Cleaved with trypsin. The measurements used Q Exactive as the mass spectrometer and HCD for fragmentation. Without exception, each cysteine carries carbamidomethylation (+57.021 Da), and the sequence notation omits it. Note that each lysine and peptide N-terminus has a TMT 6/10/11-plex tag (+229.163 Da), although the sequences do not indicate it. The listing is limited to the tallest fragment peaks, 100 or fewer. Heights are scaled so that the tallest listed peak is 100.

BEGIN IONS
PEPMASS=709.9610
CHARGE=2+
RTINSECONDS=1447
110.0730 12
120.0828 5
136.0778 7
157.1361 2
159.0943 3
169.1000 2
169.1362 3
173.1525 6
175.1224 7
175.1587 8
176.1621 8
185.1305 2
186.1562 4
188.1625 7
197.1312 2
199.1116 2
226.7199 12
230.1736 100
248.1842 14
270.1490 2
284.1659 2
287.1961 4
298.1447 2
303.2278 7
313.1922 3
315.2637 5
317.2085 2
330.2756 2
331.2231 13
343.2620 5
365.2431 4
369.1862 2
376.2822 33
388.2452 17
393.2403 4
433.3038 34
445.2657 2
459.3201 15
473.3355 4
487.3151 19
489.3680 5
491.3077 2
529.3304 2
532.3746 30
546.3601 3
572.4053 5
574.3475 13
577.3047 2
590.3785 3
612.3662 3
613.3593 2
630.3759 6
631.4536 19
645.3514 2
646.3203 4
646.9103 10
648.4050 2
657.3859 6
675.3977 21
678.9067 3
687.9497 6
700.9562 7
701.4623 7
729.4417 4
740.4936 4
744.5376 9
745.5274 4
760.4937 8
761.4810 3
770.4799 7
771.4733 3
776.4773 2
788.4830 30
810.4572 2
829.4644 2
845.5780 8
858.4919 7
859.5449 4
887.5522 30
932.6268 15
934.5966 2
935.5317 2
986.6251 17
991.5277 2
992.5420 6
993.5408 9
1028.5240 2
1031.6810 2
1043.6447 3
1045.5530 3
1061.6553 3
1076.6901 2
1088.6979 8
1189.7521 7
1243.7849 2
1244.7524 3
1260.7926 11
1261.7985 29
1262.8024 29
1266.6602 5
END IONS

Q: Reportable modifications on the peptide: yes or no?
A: No modification to report.

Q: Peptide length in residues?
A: It contains 10 residues.

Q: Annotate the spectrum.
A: 376.2822: y(1) | 433.3038: y(2) | 532.3746: y(3) | 845.5780: y(6) | 1031.6810: y(8) | 1088.6979: y(9) | 331.2231: b(1) | 388.2452: b(2) | 487.3151: b(3) | 574.3475: b(4) | 675.3977: b(5) | 788.4830: b(6) | 887.5522: b(7) | 986.6251: b(8) | 1043.6447: b(9) | 657.3859: b(5)-H2O | 770.4799: b(6)-H2O | 303.2278: a(1) | 459.3201: a(3) | 546.3601: a(4) | 760.4937: a(6) | 700.9562: precursor-H2O++ | 230.1736: intact tag | 701.4623: precursor-H2O++ M+1 | 771.4733: b(6)-H2O M+1

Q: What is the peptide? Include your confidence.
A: TGVSTLVVGK (99%)

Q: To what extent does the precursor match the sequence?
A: By calculation the m/z is 709.9528, which means an error of +11.6 ppm.

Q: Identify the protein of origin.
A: Protein EXORDIUM-like 4 (EXL4, Q9FY71), residues 84 to 93; the same sequence is also encoded elsewhere (other genes: 1).

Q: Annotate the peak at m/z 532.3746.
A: The signal at m/z 532.3746 corresponds to y(3), namely the last 3 residues (VGK), charge 1+.

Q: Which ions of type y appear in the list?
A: y1, y2, y3, y6, y8 and y9.